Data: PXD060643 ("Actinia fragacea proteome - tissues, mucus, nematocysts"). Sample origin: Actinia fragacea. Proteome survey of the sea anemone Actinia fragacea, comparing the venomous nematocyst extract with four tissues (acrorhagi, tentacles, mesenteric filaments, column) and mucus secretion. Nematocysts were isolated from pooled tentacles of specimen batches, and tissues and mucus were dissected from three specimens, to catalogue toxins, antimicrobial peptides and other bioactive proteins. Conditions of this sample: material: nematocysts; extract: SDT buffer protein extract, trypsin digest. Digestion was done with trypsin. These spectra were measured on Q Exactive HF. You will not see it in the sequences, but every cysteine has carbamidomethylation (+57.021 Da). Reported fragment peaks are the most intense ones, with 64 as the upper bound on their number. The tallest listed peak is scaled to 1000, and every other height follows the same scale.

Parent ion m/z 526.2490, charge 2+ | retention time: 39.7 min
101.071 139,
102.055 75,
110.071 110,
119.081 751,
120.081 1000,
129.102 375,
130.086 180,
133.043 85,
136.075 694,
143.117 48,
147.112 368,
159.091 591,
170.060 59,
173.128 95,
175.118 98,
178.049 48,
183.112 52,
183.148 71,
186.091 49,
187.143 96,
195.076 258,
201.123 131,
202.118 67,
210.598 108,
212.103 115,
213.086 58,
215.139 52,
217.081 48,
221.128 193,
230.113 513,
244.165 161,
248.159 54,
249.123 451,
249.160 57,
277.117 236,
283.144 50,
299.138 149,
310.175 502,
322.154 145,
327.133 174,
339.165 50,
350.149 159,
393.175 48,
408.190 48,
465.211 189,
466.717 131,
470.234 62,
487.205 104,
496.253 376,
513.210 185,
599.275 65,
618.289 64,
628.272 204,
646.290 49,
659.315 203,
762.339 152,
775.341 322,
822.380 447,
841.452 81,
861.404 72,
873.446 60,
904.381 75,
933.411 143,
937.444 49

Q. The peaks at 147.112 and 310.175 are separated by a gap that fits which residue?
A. The spacing comes out at 163.063. That corresponds to tyrosine (Y), residue mass 163.063.

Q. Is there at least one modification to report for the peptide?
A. Negative.

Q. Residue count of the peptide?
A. Length: 7 residues.

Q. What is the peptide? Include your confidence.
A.
1. TQYYWYK (confidence 99%)

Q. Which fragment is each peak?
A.
y1: 147.112
y2: 310.175
y3: 496.253
y4: 659.315
y5: 822.380
b2: 230.113
b3: 393.175
y1-18: 129.102
y1-17: 130.086
y6-17: 933.411
b2-18: 212.103
b2-17: 213.086
a2: 202.118
internal YYW: 513.210
Imm-Q: 101.071
Imm-Y: 136.075
Imm-W: 159.091

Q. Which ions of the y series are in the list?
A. y1, y2, y3, y4 and y5.